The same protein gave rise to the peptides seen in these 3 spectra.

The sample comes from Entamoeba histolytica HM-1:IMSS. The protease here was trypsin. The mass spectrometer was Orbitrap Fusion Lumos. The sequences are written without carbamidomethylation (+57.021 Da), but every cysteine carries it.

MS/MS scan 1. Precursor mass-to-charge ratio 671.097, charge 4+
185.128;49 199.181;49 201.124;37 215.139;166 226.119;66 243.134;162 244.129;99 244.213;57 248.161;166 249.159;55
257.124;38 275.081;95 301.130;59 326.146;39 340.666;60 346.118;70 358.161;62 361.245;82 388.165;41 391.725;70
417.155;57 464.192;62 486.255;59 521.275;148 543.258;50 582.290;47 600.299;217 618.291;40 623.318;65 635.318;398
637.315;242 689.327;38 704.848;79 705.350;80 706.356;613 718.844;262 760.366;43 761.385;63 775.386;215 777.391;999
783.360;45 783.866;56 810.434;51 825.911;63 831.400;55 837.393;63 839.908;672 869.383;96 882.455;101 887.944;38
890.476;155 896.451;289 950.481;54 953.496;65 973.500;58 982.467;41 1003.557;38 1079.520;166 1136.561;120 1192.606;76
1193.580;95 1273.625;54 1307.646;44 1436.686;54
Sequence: IEDKNPLYYHYIELLAANCLTK (confidence 0.99)
Fragment assignments:
185.128;49(LA internal) 199.181;49(none) 201.124;37(none) 215.139;166(a2) 226.119;66(none) 243.134;162(b2) 244.129;99(DK internal) 244.213;57(none) 248.161;166(y2) 249.159;55(none)
257.124;38(AAN internal) 275.081;95(NC internal) 301.130;59(YH internal) 326.146;39(none) 340.666;60(b6-NH3++) 346.118;70(ANC internal) 358.161;62(b3) 361.245;82(y3) 388.165;41(NCL internal) 391.725;70(none)
417.155;57(AANC internal) 464.192;62(YYH internal) 486.255;59(b4) 521.275;148(y4) 543.258;50(HYIE internal) 582.290;47(b5-H2O) 600.299;217(b5) 618.291;40(y5-NH3) 623.318;65(none) 635.318;398(y5)
637.315;242(b10++) 689.327;38(y6-NH3) 704.848;79(none) 705.350;80(none) 706.356;613(y6) 718.844;262(b11++) 760.366;43(y7-NH3) 761.385;63(none) 775.386;215(b12++) 777.391;999(y7)
783.360;45(none) 783.866;56(none) 810.434;51(b7) 825.911;63(none) 831.400;55(b13-NH3++) 837.393;63(PLYYHY internal) 839.908;672(b13++) 869.383;96(none) 882.455;101(none) 887.944;38(b14-NH3++)
890.476;155(y8) 896.451;289(b14++) 950.481;54(none) 953.496;65(none) 973.500;58(b8) 982.467;41(none) 1003.557;38(y9) 1079.520;166(none) 1136.561;120(b9) 1192.606;76(none)
1193.580;95(none) 1273.625;54(b10) 1307.646;44(none) 1436.686;54(b11)

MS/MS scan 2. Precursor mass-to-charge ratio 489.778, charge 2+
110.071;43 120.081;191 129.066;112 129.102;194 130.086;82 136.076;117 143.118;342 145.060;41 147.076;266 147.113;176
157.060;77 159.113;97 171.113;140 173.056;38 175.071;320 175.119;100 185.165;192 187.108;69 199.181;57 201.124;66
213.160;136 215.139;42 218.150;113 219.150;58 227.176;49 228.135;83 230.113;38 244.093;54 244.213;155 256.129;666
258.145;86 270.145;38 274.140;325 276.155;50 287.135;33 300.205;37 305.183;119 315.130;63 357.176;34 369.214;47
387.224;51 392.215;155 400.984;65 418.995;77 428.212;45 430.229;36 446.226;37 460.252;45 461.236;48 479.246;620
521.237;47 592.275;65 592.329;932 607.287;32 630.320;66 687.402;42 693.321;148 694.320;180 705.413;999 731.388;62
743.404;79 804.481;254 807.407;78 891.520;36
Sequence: SSVLLSSSAK (confidence 0.99)
Fragment assignments:
110.071;43(none) 120.081;191(none) 129.066;112(none) 129.102;194(y1-H2O) 130.086;82(y1-NH3) 136.076;117(none) 143.118;342(none) 145.060;41(none) 147.076;266(a2) 147.113;176(y1)
157.060;77(b2-H2O) 159.113;97(SV-CO internal) 171.113;140(none) 173.056;38(none) 175.071;320(b2) 175.119;100(none) 185.165;192(VL-CO internal) 187.108;69(SV internal) 199.181;57(LL-CO internal) 201.124;66(y2-NH3)
213.160;136(VL internal) 215.139;42(none) 218.150;113(y2) 219.150;58(none) 227.176;49(LL internal) 228.135;83(none) 230.113;38(none) 244.093;54(none) 244.213;155(none) 256.129;666(b3-H2O)
258.145;86(none) 270.145;38(none) 274.140;325(b3) 276.155;50(none) 287.135;33(none) 300.205;37(none) 305.183;119(y3) 315.130;63(none) 357.176;34(none) 369.214;47(b4-H2O)
387.224;51(b4) 392.215;155(y4) 400.984;65(none) 418.995;77(none) 428.212;45(none) 430.229;36(none) 446.226;37(none) 460.252;45(none) 461.236;48(y5-H2O) 479.246;620(y5)
521.237;47(none) 592.275;65(none) 592.329;932(y6) 607.287;32(none) 630.320;66(none) 687.402;42(y7-H2O) 693.321;148(none) 694.320;180(none) 705.413;999(y7) 731.388;62(none)
743.404;79(none) 804.481;254(y8) 807.407;78(none) 891.520;36(y9)
Probable co-eluting peptide: GILSM[+15.9949]ANAGK (2+, m/z 489.26): 171.113 is b2, 460.252 is y5, 607.287 is y6, 694.320 is y7, 807.407 is y8

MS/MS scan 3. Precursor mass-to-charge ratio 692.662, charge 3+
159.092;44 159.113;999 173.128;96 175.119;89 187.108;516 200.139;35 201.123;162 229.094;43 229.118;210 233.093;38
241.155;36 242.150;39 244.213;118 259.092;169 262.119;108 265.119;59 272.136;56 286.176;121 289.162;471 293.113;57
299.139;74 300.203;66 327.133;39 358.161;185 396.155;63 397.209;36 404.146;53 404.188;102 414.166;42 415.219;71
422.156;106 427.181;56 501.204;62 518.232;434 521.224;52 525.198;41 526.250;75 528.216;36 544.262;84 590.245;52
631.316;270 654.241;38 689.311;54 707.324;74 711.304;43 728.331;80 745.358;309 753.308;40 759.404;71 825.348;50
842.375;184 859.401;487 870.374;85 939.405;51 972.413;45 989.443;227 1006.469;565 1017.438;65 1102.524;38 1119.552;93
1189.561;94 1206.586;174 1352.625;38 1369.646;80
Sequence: SVVEEYYSIFNNLNDNR (confidence 0.99)
Fragment assignments:
159.092;44(none) 159.113;999(a2) 173.128;96(SI-CO internal) 175.119;89(y1) 187.108;516(b2) 200.139;35(none) 201.123;162(SI internal) 229.094;43(NN internal) 229.118;210(VE internal) 233.093;38(none)
241.155;36(none) 242.150;39(none) 244.213;118(none) 259.092;169(EE internal) 262.119;108(FN internal) 265.119;59(EY-CO internal) 272.136;56(y2-NH3) 286.176;121(b3) 289.162;471(y2) 293.113;57(EY internal)
299.139;74(YY-CO internal) 300.203;66(none) 327.133;39(YY internal) 358.161;185(VEE internal) 396.155;63(YYS-H2O internal) 397.209;36(b4-H2O) 404.146;53(EEY-H2O internal) 404.188;102(y3) 414.166;42(YYS internal) 415.219;71(b4)
422.156;106(EEY internal) 427.181;56(none) 501.204;62(y4-NH3) 518.232;434(y4) 521.224;52(VEEY internal) 525.198;41(none) 526.250;75(b5-H2O) 528.216;36(none) 544.262;84(b5) 590.245;52(none)
631.316;270(y5) 654.241;38(none) 689.311;54(b6-H2O) 707.324;74(b6) 711.304;43(none) 728.331;80(y6-NH3) 745.358;309(y6) 753.308;40(none) 759.404;71(none) 825.348;50(none)
842.375;184(y7-NH3) 859.401;487(y7) 870.374;85(none) 939.405;51(b8-H2O) 972.413;45(none) 989.443;227(y8-NH3) 1006.469;565(y8) 1017.438;65(none) 1102.524;38(y9-NH3) 1119.552;93(y9)
1189.561;94(y10-NH3) 1206.586;174(y10) 1352.625;38(y11-NH3) 1369.646;80(y11)

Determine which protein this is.
ATP/GTP-binding protein, putative (EHI_008100, C4LYE5).

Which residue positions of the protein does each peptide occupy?
SVVEEYYSIFNNLNDNR (81-97), IEDKNPLYYHYIELLAANCLTK (187-208), SSVLLSSSAK (311-320).

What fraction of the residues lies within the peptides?
49 of 429 amino acid residues (11%).